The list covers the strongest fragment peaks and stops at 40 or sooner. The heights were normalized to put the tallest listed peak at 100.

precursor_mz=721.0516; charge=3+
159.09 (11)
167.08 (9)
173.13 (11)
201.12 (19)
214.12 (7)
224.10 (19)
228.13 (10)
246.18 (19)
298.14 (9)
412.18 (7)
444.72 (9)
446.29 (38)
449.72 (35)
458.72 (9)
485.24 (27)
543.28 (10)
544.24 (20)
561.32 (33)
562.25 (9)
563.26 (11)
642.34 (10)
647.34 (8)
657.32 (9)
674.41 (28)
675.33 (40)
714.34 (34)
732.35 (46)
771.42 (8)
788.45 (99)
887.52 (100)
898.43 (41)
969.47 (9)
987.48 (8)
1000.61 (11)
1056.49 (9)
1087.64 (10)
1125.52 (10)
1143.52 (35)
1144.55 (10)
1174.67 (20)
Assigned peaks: 246.18 (y2 +VK), 446.29 (y4 +SL), 561.32 (y5 +D), 674.41 (y6 +L), 788.45 (y7 +N), 887.52 (y8 +V), 1000.61 (y9 +L), 1087.64 (y10 +S), 1174.67 (y11 +S), 562.25 (b5), 675.33 (b6 +L), 732.35 (b7 +G), 987.48 (b10 +PSA), 771.42 (y7-NH3), 544.24 (b5-H2O), 657.32 (b6-H2O), 714.34 (b7-H2O), 898.43 (b9-H2O), 969.47 (b10-H2O), 1056.49 (b11-H2O), 1143.52 (b12-H2O), 647.34 (a6), 173.13 (internal SL-CO), 201.12 (internal SL), 214.12 (internal VN), 228.13 (internal NL), 543.28 (internal PSASSL)
Putative peptide: TPESFLGPSASSLVNLDSLVK - secure, 98%
Modifications: none; Molecular formula: C96H157N23O33; Precursor mass error: +0.7 ppm; Intensity explained: 80%; Cleavages seen: 12 of 20; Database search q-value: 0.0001; Protein's organism: Mus musculus; Precursor neutral mass: 2160.133 Da

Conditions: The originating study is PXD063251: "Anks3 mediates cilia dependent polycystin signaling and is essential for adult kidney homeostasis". The sample was taken from Mus musculus. Sample details: strain: Pkd1 flox/flox; Pax8rtTA; TetOCre; material: primary kidney cell culture; extract: anti-Anks3 immunoprecipitate, 75 kDa gel band. Cleavage enzyme: trypsin. Tandem mass spectra were obtained on Q Exactive Plus.